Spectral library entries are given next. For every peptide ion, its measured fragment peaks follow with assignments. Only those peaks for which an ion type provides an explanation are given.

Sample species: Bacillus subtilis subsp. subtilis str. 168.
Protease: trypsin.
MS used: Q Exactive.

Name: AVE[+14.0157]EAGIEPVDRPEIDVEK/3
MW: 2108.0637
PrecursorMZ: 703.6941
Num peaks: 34
101.072 6 internal-AG-CO
102.056 6 E immonium
129.066 7 internal-AG
129.103 40 y1-H2O
130.087 18 y1-NH3
143.118 71 a2
147.113 33 y1
171.113 32 b2
197.130 8 internal-PV
215.140 9 internal-VE[+14.0157]-CO
227.103 19 internal-EP
242.151 12 internal-AGI
243.134 9 internal-VE[+14.0157]
245.115 13 internal-E[+14.0157]E-CO
255.098 19 internal-E[+14.0157]E-H2O
258.146 18 y2-H2O
273.108 21 internal-E[+14.0157]E
276.156 21 y2
314.171 22 b3
326.136 8 internal-E[+14.0157]EA-H2O
344.145 11 internal-E[+14.0157]EA
371.194 7 internal-EAGI
375.223 22 y3
443.215 10 b4
769.903 5 y13(2+)
985.534 10 y8
1296.680 100 y11
1407.715 31 y12-H2O
1425.727 28 y12
1595.831 63 y14
1666.868 65 y15
1795.914 28 y16
1920.950 13 y17-H2O
1938.961 17 y17
Match probability: 85%